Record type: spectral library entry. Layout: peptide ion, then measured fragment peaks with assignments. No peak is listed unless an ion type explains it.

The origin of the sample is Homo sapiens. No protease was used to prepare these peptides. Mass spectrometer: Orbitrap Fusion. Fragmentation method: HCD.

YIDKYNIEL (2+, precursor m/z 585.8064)
<pre>
84.044 11 = imm. E-H2O
84.080 13 = imm. K-NH3
86.096 86 = imm. L/I
87.055 3 = imm. N
102.055 23 = imm. E
132.102 31 = y1
136.075 100 = imm. Y
243.134 46 = y2-H2O
244.130 6 = int(DK)
249.160 62 = a2
261.145 17 = y2
277.154 31 = b2
278.114 6 = int(YN)
374.230 5 = y3
455.739 5 = b7^2+
520.258 47 = b8^2+
665.326 7 = b5-H2O
683.338 6 = b5
797.383 22 = b6
876.449 10 = y7-H2O
882.474 5 = a7
894.456 54 = y7
910.466 49 = b7
1039.507 24 = b8
</pre>
Confidence in the match: 98%

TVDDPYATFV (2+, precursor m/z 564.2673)
<pre>
118.087 18 = y1
120.081 100 = imm. F
136.076 11 = imm. Y
155.082 1 = int(AT-H2O)
173.093 1 = int(AT)
173.130 28 = a2
183.113 2 = b2-H2O
201.125 12 = b2
221.130 8 = int(TF-CO)
233.130 12 = int(PY-CO)
249.125 6 = int(TF)
261.125 9 = int(PY)
265.157 26 = y2
328.116 2 = int(DDP)
332.163 7 = int(PYA)
366.205 5 = y3
431.181 5 = b4
433.210 2 = int(PYAT)
437.242 1 = y4
510.222 2 = b5-H2O
555.266 7 = p-H2O^2+
679.349 2 = y6-H2O
691.299 6 = b6
697.361 3 = y6
744.324 3 = b7-H2O
762.335 12 = b7
845.374 21 = b8-H2O
863.385 24 = b8
909.407 3 = y8-H2O
927.412 2 = y8
992.445 7 = b9-H2O
1010.454 12 = b9
</pre>
Confidence in the match: 99%

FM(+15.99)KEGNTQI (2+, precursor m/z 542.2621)
<pre>
84.045 26 = imm. E-H2O
84.081 33 = imm. K-NH3
86.097 56 = imm. L/I
87.056 4 = imm. N
101.071 18 = imm. Q
102.055 5 = imm. E
120.081 100 = imm. F
132.103 13 = y1
212.104 3 = int(TQ-H2O)
230.115 6 = int(TQ)
231.115 11 = b2-CH4SO
242.152 12 = y2-H2O
243.135 13 = y2-NH3
260.162 5 = y2
276.139 5 = int(M(+15.99)K)
295.114 20 = b2
361.210 3 = y3
386.694 3 = y7-NH3^2+
403.682 12 = b7-H2O^2+
404.175 4 = b7-NH3^2+
412.688 4 = b7^2+
423.209 3 = b3
467.711 11 = b8-H2O^2+
476.717 30 = b8^2+
488.252 3 = b4-CH4SO
510.265 3 = p-CH4SO^2+
533.263 14 = p-H2O^2+
533.755 27 = p-NH3^2+
552.251 5 = b4
609.275 4 = b5
706.293 5 = b6-NH3
723.319 12 = b6
760.366 5 = b7-CH4SO
772.387 9 = y7-NH3
789.414 37 = y7
806.352 5 = b7-H2O
824.368 8 = b7
888.431 3 = b8-CH4SO
936.447 6 = y8
952.418 5 = b8
</pre>
Confidence in the match: 99%